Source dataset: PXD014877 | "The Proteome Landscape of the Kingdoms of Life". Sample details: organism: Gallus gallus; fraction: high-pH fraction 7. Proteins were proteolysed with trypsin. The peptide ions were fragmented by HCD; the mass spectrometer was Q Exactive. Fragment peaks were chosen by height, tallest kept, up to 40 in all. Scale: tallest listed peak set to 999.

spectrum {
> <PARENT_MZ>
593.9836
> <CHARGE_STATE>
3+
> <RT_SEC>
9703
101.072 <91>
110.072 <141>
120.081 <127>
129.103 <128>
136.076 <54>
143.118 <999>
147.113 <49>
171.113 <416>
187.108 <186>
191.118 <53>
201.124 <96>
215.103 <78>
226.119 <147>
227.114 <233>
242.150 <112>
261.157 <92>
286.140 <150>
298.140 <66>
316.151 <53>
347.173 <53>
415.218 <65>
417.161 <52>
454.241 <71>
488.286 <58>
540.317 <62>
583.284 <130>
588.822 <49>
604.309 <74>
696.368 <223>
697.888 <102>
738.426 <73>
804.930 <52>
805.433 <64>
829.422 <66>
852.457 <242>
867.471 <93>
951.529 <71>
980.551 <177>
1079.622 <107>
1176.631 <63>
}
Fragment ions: 101.072 -> Imm-Q, 110.072 -> Imm-H, 120.081 -> Imm-F, 143.118 -> a2, 171.113 -> b2, 226.119 -> internal PQ, 227.114 -> y2, 242.150 -> b3, 347.173 -> internal AFQ, 454.241 -> y4, 583.284 -> y5, 588.822 -> y11++, 604.309 -> b6, 696.368 -> y6, 829.422 -> b8, 852.457 -> y8, 951.529 -> y9, 1176.631 -> y11
Top hit: AVAFQSPQVGVLENLHA, firm
Modifications: none
Chemical formula: C80H126N22O24
Calculated monoisotopic mass: 1778.9315 Da
Intensity explained: 63%
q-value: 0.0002
Neutral mass: 1778.929 Da